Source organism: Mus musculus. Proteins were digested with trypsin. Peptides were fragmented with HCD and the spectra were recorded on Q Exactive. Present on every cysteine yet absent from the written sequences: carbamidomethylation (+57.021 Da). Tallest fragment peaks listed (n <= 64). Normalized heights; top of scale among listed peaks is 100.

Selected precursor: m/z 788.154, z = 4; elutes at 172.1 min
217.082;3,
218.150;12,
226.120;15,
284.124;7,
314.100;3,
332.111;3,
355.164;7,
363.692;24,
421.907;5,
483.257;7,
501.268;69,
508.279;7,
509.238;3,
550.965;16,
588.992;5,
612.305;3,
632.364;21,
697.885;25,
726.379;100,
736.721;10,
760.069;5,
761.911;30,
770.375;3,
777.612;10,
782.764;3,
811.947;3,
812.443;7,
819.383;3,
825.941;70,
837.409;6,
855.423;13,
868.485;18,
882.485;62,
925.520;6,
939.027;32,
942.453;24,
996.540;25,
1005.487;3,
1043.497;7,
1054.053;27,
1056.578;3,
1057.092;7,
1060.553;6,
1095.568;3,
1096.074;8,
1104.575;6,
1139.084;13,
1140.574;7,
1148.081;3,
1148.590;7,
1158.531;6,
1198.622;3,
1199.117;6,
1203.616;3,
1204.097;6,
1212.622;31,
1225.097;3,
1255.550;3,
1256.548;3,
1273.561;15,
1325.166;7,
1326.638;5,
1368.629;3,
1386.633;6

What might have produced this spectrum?
1. LLRPRELEQQMQQILDDTSEPQPGEAK (firm)

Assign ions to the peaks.
mz,ion
218.150,y(2)
501.268,y(5)
726.379,y(7)
363.692,y(7) 2+
855.423,y(8)
942.453,y(9)
1043.497,y(10)
1158.531,y(11)
1273.561,y(12)
1386.633,y(13)
632.364,b(10) 2+
421.907,b(10) 3+
697.885,b(11) 2+
761.911,b(12) 2+
508.279,b(12) 3+
825.941,b(13) 2+
550.965,b(13) 3+
882.485,b(14) 2+
939.027,b(15) 2+
996.540,b(16) 2+
1054.053,b(17) 2+
1104.575,b(18) 2+
736.721,b(18) 3+
1212.622,b(20) 2+
1325.166,b(22) 2+
483.257,y(5)-H2O
612.305,y(6)-NH3
837.409,y(8)-H2O
1255.550,y(12)-H2O
1368.629,y(13)-H2O
1326.638,y(23)-H2O 2+
1095.568,b(18)-H2O 2+
1096.074,b(18)-NH3 2+
1139.084,b(19)-H2O 2+
1203.616,b(20)-H2O 2+
1204.097,b(20)-NH3 2+
217.082,internal DT
226.120,internal PQ
284.124,internal PGE
314.100,internal DDT-H2O
332.111,internal DDT
355.164,internal EPQ
509.238,internal PQPGE
1256.548,y(12)-H2O M+1

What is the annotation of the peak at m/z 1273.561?
Peak m/z 1273.561 -> y(12): the last 12 residues (DDTSEPQPGEAK), charge 1+.

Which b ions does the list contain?
b10, b11, b12, b13, b14, b15, b16, b17, b18, b20 and b22.

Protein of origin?
Carnitine O-palmitoyltransferase 1, liver isoform (Cpt1a, P97742), residues 353 to 379.

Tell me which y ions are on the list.
y2, y5, y7, y8, y9, y10, y11, y12 and y13.